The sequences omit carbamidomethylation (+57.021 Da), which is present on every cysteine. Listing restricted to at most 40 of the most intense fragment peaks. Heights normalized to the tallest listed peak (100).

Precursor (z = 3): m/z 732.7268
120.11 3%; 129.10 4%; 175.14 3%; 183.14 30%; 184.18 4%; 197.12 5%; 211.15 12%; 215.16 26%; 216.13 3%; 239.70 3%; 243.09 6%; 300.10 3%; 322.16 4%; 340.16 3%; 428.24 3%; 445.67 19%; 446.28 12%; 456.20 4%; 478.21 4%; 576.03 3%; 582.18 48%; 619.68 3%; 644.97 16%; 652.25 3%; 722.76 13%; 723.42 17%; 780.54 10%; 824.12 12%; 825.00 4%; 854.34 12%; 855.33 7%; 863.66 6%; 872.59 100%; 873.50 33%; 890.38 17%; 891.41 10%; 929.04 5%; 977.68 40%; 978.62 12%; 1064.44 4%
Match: EIPLPSDGVGLIDPISDFRR (99%)
Chemical formula: C98H158N26O31 | Precursor mass error: -0.0 ppm | Share of listed intensity explained: 65% | Backbone bonds with an ion: 9 of 19 | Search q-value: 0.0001 | Measured neutral mass: 2195.159 Da | Order taken from the database: E1-I2, G8-D13, P14-D17, F18-R19
What each peak is:
immonium F	120.11
y(1)+	175.14
a(2)+	215.16
y(3)++	239.70
b(2)+	243.09
b(3)-H2O+	322.16
b(3)+	340.16
y(7)++	445.67
y(3)+	478.21
y(16)+++	582.18
y(11)++ or b(13)-H2O++	644.97
y(18)+++	652.25
y(13)++	722.76
y(14)++	780.54
y(15)++	824.12
y(16)-H2O++	863.66
y(16)++	872.59
y(7)+ or b(9)-H2O+	890.38
y(17)++	929.04
y(18)++	977.68

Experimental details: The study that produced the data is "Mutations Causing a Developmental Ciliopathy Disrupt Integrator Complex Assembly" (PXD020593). Organisms in this study: Drosophila melanogaster and Homo sapiens. Conditions of this sample: strain: S2. The peptides come from proteins digested with trypsin. Instrument = Orbitrap Fusion. Fragment tolerance: 0.5 m/z.